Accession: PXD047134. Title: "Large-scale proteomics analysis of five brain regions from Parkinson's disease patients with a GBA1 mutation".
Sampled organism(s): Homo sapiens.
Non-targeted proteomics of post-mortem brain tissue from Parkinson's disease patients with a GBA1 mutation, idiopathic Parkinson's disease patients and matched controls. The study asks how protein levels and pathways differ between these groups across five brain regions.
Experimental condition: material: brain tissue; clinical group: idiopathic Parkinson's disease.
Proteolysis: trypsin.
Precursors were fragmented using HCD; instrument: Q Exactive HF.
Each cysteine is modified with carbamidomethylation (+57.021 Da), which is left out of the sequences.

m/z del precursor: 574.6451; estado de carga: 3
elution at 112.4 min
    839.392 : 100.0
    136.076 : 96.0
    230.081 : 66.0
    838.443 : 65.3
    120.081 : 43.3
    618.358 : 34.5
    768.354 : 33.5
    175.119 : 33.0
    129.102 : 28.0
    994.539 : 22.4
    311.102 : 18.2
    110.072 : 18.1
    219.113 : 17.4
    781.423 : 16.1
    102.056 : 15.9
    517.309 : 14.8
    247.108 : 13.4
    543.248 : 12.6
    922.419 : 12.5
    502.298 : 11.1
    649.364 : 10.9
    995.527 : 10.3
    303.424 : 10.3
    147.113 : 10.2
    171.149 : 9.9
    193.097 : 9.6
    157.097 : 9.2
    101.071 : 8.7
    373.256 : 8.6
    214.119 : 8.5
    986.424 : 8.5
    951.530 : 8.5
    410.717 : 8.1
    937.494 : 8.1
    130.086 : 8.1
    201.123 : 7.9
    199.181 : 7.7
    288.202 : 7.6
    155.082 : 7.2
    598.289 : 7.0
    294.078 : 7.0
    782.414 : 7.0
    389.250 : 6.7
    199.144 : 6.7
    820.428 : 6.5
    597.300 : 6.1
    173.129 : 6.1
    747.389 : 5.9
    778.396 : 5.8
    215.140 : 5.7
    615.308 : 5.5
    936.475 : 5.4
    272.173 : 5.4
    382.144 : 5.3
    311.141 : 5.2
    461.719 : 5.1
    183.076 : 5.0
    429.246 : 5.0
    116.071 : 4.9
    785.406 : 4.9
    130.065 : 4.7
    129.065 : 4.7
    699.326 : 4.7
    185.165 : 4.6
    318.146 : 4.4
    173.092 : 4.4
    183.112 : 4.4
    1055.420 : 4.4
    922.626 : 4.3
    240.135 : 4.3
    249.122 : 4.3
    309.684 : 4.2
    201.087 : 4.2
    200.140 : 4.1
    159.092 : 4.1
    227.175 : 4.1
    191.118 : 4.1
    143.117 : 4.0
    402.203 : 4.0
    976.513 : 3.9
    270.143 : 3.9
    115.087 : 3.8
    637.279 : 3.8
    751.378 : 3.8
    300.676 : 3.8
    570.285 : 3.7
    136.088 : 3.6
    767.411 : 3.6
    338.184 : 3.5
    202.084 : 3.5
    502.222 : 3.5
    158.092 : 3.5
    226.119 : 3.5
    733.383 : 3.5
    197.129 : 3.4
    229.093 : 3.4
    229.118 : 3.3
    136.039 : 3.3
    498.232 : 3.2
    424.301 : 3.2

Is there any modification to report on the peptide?
No reportable modification.

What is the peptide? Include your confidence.
VNNSSLIGVGYTQTLR
Certainty: 0.99
Also possible: -

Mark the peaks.
136.08,Y immonium
838.44,y7
618.36,y5
175.12,y1
994.54,y9
781.42,y6
517.31,y4
101.07,Q immonium
214.12,b2
410.72,y7-H2O²⁺
937.49,y8
288.20,y2
598.29,b6-NH3
389.25,y3
820.43,y7-H2O
597.30,b6-H2O
615.31,b6
311.14,b3-NH3
785.41,b8
309.68,y5²⁺
976.51,y9-H2O
300.68,y5-H2O²⁺
767.41,b8-H2O
502.22,b5
158.09,y1-NH3

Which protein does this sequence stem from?
Non-selective voltage-gated ion channel VDAC2 (VDAC2, P45880), residues 248 to 263.

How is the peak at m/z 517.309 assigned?
The ion y4 gives the peak at m/z 517.309; it corresponds to the last 4 residues (QTLR), charge 1+.

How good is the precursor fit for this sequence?
Theoretical m/z = 574.6442, thus error = +1.6 ppm.